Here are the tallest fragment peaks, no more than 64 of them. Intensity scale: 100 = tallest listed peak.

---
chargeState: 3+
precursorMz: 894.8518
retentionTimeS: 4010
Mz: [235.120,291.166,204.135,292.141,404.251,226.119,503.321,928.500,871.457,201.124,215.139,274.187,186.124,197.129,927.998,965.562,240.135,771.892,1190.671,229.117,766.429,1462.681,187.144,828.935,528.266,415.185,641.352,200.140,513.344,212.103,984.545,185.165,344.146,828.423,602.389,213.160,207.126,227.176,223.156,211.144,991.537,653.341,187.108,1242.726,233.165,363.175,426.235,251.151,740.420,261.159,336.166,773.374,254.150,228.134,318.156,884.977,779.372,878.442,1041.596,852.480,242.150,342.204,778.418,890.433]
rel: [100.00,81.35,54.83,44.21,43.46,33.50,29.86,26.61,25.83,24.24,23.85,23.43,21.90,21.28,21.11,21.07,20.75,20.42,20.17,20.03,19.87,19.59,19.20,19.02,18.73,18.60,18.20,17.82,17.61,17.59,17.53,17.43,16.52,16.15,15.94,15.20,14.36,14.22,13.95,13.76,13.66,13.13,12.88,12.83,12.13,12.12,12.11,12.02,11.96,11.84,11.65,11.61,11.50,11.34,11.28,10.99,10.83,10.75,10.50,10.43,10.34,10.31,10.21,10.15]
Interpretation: AKPH(+57.02)TIFLPQHIDADLILVVLSGK
Confidence: tentative
Runners-up: AK(+57.02)PHTIFLPQHIDADLILVVLSGK (doubtful)
Interpreted peaks (first sequence):
y2 204.135
y3 291.166
y4 404.251
y5 503.321
y6 602.389
y12 1242.726
b2 200.140
b7 852.480
b8 965.562
b10 1190.671
b13 2+ 778.418
b15 2+ 871.457
b16 2+ 927.998
b17 2+ 984.545
y2-H2O 186.124
y2-NH3 187.108
int. DLI 342.204
int. IDAD 415.185
int. PH(+57.02)TIF 653.341
int. PH(+57.02)TIFL 766.429
b16 2+ 13C 928.500

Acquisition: Digestion protease: trypsin. Fragmented by HCD.